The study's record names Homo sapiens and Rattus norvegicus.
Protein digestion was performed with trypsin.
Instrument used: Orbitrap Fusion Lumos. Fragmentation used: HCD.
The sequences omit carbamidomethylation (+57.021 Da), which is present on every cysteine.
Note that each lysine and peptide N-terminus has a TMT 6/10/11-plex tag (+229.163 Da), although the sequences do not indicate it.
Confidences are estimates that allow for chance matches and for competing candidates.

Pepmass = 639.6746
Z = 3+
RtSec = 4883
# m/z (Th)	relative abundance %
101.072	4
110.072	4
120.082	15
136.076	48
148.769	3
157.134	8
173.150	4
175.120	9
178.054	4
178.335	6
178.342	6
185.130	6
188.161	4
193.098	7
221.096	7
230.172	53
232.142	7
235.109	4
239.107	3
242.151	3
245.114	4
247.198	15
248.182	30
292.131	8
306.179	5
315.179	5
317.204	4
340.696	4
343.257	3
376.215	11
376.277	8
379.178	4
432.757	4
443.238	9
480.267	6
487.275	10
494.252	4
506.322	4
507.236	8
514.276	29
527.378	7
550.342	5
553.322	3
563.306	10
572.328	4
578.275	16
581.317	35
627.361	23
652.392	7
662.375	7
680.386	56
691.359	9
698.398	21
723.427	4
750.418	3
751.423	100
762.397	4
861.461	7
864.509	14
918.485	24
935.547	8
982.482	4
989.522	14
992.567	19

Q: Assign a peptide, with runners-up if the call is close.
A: SYTVAIAGYALAQM(ox)GR (almost certain)

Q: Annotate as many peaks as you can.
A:
101.072,Q immonium
136.076,Y immonium
157.134,AI-CO internal
175.120,y1
185.130,AI internal
230.172,intact tag
232.142,y2
235.109,YA internal
242.151,IAG internal
292.131,AGY internal
315.179,y3-CH4SO
317.204,b1
379.178,y3
443.238,y4-CH4SO
480.267,b2
507.236,y4
514.276,y5-CH4SO
553.322,a3
563.306,b3-H2O
578.275,y5
581.317,b3
627.361,y6-CH4SO
652.392,a4
662.375,b4-H2O
680.386,b4
691.359,y6
698.398,y7-CH4SO
723.427,a5
751.423,b5
762.397,y7
861.461,y8-CH4SO
864.509,b6
918.485,y9-CH4SO
935.547,b7
982.482,y9
989.522,y10-CH4SO
992.567,b8

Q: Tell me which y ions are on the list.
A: y1, y2, y3, y4, y5, y6, y7 and y9.